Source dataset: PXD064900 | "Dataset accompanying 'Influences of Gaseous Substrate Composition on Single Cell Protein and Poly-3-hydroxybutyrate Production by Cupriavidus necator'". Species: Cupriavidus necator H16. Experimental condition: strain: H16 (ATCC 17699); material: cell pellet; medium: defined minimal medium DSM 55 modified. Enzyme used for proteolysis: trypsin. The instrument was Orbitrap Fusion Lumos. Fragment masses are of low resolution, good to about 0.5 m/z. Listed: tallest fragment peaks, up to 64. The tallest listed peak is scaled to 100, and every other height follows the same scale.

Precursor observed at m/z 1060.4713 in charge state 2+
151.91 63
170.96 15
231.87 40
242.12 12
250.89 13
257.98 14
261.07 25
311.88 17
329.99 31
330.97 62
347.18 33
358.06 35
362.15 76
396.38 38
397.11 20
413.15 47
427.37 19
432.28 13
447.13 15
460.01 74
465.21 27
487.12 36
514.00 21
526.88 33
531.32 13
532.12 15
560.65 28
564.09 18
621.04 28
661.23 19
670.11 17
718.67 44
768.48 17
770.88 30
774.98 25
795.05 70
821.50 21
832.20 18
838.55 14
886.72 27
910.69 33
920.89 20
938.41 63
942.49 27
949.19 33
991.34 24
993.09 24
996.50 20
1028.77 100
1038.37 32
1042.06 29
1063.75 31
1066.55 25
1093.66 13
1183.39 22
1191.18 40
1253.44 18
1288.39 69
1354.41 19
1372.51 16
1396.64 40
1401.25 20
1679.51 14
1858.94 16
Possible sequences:
1) VVELEDM[Oxidation]PAESEEDAIDGR, almost certain, 99%
Formula: C86H138N22O38S | Precursor error: +0.8 ppm | Bonds covered: 11 of 18 | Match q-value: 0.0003 | Stretches of unproven order: V1-L4, E5-D6, S11-E12, E13-D14, G18-R19
Fragment matches:
151.91 63 n/a
170.96 15 a2
231.87 40 y2
242.12 12 n/a
250.89 13 n/a
257.98 14 n/a
261.07 25 n/a
311.88 17 n/a
329.99 31 n/a
330.97 62 n/a
347.18 33 y3
358.06 35 n/a
362.15 76 n/a
396.38 38 n/a
397.11 20 n/a
413.15 47 a4
427.37 19 n/a
432.28 13 n/a
447.13 15 n/a
460.01 74 y4
465.21 27 n/a
487.12 36 n/a
514.00 21 y5-NH3
526.88 33 n/a
531.32 13 y5
532.12 15 n/a
560.65 28 y10(2+)
564.09 18 n/a
621.04 28 n/a
661.23 19 n/a
670.11 17 n/a
718.67 44 y13(2+)
768.48 17 n/a
770.88 30 n/a
774.98 25 y7
795.05 70 n/a
821.50 21 n/a
832.20 18 b7
838.55 14 n/a
886.72 27 n/a
910.69 33 n/a
920.89 20 n/a
938.41 63 n/a
942.49 27 n/a
949.19 33 n/a
991.34 24 y9
993.09 24 n/a
996.50 20 n/a
1028.77 100 n/a
1038.37 32 n/a
1042.06 29 n/a
1063.75 31 n/a
1066.55 25 n/a
1093.66 13 n/a
1183.39 22 n/a
1191.18 40 y11
1253.44 18 n/a
1288.39 69 y12
1354.41 19 n/a
1372.51 16 n/a
1396.64 40 n/a
1401.25 20 n/a
1679.51 14 y15
1858.94 16 n/a